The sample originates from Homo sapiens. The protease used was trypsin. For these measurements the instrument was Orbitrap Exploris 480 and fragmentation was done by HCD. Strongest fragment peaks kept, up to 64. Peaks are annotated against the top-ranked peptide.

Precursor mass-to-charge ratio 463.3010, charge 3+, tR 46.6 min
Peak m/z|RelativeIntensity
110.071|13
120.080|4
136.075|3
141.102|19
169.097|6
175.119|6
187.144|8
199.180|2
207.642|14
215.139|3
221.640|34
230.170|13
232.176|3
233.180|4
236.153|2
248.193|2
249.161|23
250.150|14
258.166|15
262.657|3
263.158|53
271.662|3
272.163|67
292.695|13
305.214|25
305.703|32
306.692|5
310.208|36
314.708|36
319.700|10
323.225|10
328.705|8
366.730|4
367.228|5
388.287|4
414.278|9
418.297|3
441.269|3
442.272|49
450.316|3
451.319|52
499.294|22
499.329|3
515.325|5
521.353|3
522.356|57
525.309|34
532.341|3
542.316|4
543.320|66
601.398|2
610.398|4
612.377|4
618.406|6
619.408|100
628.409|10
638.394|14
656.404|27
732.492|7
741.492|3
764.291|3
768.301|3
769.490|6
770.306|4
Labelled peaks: 451.319 -> y1 +K(+304.21), 522.356 -> y2 +A, 619.408 -> y3 +P, 310.208 -> y3^2, 732.492 -> y4 +I, 442.272 -> b1 +(+304.21)-H, 221.640 -> b1^2, 543.320 -> b2 +T, 272.163 -> b2^2, 656.404 -> b3 +I, 328.705 -> b3^2, 769.490 -> b4 +I, 601.398 -> y3-H2O, 525.309 -> b2-H2O, 263.158 -> b2-H2O^2, 638.394 -> b3-H2O, 319.700 -> b3-H2O^2, 414.278 -> a1, 515.325 -> a2, 628.409 -> a3, 741.492 -> a4, 141.102 -> int. PA-CO, 169.097 -> int. PA, 187.144 -> int. TI-CO, 215.139 -> int. TI, 110.071 -> imm. H, 305.214 -> tag ion
Match: (+304.21)-HTIIPAK(+304.21) [99%]
Chemical formula: C52[13C]14H112N12[15N]4O15; Bonds covered: 6 of 6; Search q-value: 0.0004; Protein: Myoferlin (MYOF, Q9NZM1); Residues: 1908-1914; Taxon: Homo sapiens; Precursor neutral mass: 1386.881 Da